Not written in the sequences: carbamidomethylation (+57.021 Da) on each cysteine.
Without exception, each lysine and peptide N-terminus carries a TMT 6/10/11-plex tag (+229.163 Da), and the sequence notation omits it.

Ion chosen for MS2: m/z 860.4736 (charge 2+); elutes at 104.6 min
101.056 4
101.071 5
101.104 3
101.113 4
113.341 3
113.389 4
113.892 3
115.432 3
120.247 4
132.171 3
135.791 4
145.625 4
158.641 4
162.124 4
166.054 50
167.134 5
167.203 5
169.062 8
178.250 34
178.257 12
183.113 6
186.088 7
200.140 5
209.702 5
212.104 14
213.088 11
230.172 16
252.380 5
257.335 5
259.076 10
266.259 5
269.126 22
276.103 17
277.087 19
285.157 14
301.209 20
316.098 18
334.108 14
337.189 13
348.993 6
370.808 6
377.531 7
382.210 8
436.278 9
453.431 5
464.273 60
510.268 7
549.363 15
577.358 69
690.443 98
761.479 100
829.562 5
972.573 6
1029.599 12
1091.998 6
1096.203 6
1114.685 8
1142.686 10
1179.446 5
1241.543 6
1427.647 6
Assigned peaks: 166.054 is y1; 301.209 is b1; 464.273 is b2; 577.358 is b3; 690.443 is b4; 761.479 is b5; 972.573 is b7; 1029.599 is b8; 1142.686 is b9; 276.103 is y2-H2O; 277.087 is y2-NH3; 334.108 is y3-NH3; 436.278 is a2; 549.363 is a3; 1114.685 is a9; 186.088 is int(GQ); 212.104 is int(PN); 269.126 is int(PNG); 285.157 is int(NGL); 382.210 is int(PNGL); 510.268 is int(PNGLQ); 101.071 is imm(Q); 230.172 is whole tag
Interpretation: AYILAPNGLQVGQM(ox)
Est. probability: 0.99
Modified residues: oxidation on M14
Theoretical neutral mass: 1718.9228 Da
Precursor error: +5.7 ppm
Intensity explained: 70%
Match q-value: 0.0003
Protein: Large ribosomal subunit protein uL2 (rplB, B8G1W9)
Neutral mass: 1718.933 Da
Order not shown by the fragments: P6-N7, Q10-Q13

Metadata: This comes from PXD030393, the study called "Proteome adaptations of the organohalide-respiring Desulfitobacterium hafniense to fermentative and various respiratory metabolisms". The sample under study is from Desulfitobacterium hafniense DCB-2. Sample details: strain: DCB-2; material: cells; extract: OFF-Gel peptide fraction; fraction: 06. The proteins were cleaved with trypsin. Tandem mass spectra were obtained on Orbitrap Fusion Lumos by means of HCD fragmentation.